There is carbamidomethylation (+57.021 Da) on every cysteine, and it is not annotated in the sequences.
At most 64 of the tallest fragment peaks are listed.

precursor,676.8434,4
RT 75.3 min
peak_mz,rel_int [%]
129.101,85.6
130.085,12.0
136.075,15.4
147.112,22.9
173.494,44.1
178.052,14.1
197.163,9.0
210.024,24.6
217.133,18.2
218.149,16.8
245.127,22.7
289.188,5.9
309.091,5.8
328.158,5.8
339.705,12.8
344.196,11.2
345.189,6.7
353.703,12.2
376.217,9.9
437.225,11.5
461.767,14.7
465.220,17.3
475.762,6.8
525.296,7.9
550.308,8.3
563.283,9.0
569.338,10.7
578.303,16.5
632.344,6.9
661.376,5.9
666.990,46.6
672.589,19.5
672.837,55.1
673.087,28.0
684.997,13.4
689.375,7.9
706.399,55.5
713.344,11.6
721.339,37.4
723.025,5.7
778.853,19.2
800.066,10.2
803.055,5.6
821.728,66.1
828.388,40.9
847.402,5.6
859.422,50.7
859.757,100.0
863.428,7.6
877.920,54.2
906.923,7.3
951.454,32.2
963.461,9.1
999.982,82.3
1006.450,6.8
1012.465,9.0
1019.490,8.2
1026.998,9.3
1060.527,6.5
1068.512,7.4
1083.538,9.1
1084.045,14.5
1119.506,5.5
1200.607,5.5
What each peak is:
y23+++ isotope 859.757
y1-H2O 129.101
y17++ 999.982
y22+++ 821.728
b7 706.399
parent-NH3++++ isotope 672.837
y15++ 877.920
y23+++ 859.422
y17+++ 666.990
y14++ 828.388
y12++ 721.339
y16++ 951.454
parent-NH3++++ 2nd isotope 673.087
y1 147.112
PF internal 245.127
parent-NH3++++ 672.589
y13++ 778.853
PF-CO internal 217.133
y2 218.149
imm Y 136.075
b19++ isotope 1084.045
b18+++ 684.997
b7++ 353.703
y1-NH3 130.085
PFV internal 344.196
b6 569.338
y4 376.217
b18++ 1026.998
b19++ 1083.538
b7-NH3 689.375
b10++ 525.296
y18++ 1068.512
b12++ 632.344
b9++ 475.762
b7-NH3++ 345.189
y3 289.188
GAQA internal 328.158
Possible sequences:
#1 KLGAQAHPFVVDCSQREEIYSAAK	high
Mods: only the fixed ones | Chemical formula: C118H186N34O37S | Calculated mass: 2703.3439 Da | Matched intensity: 78% | Bond coverage: 15 of 23 | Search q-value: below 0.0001 | Protein: Estradiol 17-beta-dehydrogenase 11 (Hsd17b11, Q9EQ06) | Protein positions: 82-105 | Species: Mus musculus | Neutral mass: 2703.344 Da | Order not fixed by the main ion series: G3-A6, C13-E18

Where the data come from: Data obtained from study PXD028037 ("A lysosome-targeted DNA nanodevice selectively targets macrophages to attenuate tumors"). The sample is from Mus musculus. The proteins underwent trypsin digestion. Fragmentation: HCD; instrument: Orbitrap Fusion Lumos.